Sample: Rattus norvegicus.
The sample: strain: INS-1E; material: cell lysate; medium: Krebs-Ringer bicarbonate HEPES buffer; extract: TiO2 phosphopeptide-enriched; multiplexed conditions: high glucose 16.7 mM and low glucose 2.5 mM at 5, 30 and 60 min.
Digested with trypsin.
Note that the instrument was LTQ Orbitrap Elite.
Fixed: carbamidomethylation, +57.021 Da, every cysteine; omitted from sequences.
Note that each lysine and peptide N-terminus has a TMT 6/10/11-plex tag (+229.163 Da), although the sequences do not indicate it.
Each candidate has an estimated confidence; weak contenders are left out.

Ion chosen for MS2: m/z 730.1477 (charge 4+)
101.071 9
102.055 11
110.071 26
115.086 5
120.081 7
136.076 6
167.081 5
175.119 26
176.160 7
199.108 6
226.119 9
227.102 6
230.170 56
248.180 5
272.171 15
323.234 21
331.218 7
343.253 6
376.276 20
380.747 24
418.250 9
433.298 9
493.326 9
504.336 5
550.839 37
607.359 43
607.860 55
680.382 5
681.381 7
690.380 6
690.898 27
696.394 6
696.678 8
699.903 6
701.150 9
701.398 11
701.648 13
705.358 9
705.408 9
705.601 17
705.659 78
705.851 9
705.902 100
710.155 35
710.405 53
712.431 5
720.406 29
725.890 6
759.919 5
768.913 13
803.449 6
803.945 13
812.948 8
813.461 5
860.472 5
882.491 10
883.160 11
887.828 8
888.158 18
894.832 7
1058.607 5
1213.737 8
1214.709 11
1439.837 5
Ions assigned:
y1	175.119
y3^2	323.234
y4^2	380.747
y8^2	607.359
y10^2	720.406
b1	331.218
b2	418.250
b5^2	493.326
b6^2	550.839
b7	1214.709
b7^2	607.860
y12-98^2	803.449
y13-98^2	860.472
b9-98^2	690.898
b11-98^2	803.945
p-98^4	705.659
p-17^4	725.890
imm Q	101.071
imm E	102.055
tag ion	230.170
Rank 1: TSPLKDNPS(ph)PEPQLDDIKR (prob. 0.99)
Modified residues: phosphorylation on S9
Calculated mass: 2916.5566 Da
Backbone bonds with an ion: 10 of 18
Protein match: ELL associated factor 1 (Predicted) (Eaf1, A6KFY7)
Position in protein: 243-261
Precursor neutral mass: 2916.562 Da